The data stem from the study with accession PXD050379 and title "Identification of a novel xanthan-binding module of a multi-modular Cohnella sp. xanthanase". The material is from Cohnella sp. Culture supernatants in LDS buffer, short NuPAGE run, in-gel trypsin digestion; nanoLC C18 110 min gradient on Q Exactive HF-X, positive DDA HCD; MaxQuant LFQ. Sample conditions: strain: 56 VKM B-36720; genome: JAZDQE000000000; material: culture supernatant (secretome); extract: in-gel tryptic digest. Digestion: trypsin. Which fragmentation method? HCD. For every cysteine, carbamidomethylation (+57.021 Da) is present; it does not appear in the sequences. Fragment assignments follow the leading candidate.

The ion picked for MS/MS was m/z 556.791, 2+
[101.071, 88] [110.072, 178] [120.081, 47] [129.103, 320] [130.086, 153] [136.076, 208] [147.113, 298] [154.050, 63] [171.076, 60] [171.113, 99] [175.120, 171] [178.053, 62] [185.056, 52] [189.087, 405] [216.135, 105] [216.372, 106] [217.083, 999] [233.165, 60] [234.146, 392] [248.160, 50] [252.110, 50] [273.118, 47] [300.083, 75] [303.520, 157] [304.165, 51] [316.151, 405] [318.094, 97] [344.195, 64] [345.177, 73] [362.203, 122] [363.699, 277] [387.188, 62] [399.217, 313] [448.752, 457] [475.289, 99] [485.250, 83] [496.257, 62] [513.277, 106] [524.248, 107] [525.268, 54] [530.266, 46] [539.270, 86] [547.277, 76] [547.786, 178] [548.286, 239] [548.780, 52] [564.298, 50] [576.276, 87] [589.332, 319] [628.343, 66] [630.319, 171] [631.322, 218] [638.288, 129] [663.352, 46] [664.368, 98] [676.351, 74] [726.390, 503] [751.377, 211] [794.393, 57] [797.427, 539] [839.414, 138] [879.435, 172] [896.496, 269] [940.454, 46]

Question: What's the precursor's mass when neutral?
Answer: That works out to 1111.567 Da: (m/z − 1.00728) × 2.

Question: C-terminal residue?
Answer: That is lysine (K).

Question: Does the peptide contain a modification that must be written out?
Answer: No.

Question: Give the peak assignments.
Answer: 101.071 immonium Q | 110.072 immonium H | 129.103 y1-H2O | 130.086 y1-NH3 | 147.113 y1 | 171.113 int VA | 189.087 a2 | 216.135 y2-H2O | 217.083 b2 | 234.146 y2 | 252.110 int HN | 316.151 b3 | 344.195 y3-H2O | 345.177 y3-NH3 | 362.203 y3 | 363.699 y6++ | 387.188 b4 | 399.217 y7++ | 448.752 y8++ | 475.289 y4 | 513.277 y9++ | 524.248 b5 | 547.786 precursor-H2O++ | 548.286 precursor-H2O++ 13C | 589.332 y5 | 638.288 b6 | 726.390 y6 | 751.377 b7 | 797.427 y7 | 879.435 b8 | 896.496 y8

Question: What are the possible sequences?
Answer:
1. SEVAHNIQSK [0.99]